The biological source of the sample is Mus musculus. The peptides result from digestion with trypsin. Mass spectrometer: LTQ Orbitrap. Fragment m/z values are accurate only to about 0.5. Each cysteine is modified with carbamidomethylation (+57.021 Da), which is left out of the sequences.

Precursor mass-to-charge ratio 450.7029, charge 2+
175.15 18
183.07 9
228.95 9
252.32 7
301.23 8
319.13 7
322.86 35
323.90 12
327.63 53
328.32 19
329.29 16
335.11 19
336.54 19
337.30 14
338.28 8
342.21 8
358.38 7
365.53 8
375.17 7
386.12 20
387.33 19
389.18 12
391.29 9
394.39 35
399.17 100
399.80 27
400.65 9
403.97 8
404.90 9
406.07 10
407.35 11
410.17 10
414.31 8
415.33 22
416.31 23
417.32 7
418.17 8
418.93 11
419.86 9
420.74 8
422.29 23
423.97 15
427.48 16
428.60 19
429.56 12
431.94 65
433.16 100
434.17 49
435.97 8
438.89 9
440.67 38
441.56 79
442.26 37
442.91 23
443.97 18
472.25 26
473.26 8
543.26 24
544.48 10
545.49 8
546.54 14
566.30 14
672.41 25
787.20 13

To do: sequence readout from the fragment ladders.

The uncharged mass of the precursor at m/z 450.7029 (2+) is 899.391 Da.

y ladder, read from the C-terminal end, beginning with water plus a proton (19.018):
y1 175.15: +156.13 = R
y2 335.11: +159.96 = C(+57.02)
y3 472.25: +137.14 = H
y4 543.26: +71.01 = A
y5 672.41: +129.15 = E
y6 787.20: +114.79 = D
MH+ exceeds the last y ion by 113.20, corresponding to L/I

Starting from a proton (1.007), the b series reads from the N-terminus:
b2 228.95: +227.94 = a gap (could be D + L/I, or E + V, or M + P, or N + N, in either order)
b3 358.38: +129.43 = E
b5 566.30: +207.92 = a gap (could be A + H, in either order)
Last b -> MH+ - H2O (whole peptide): 316.09 = a gap (could be C(+57.02) + R, in either order)

The matched peptide reads LDEAHCR and has a calculated mass of 899.392 Da. Note that the steps do not separate L from I.

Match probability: 0.98
Peak assignments:
175.15 → y(1)
228.95 → b(2)
335.11 → y(2)
358.38 → b(3)
394.39 → y(6) 2+
441.56 → parent-H2O 2+
472.25 → y(3)
473.26 → y(3) isotope
543.26 → y(4)
566.30 → b(5)
672.41 → y(5)
787.20 → y(6)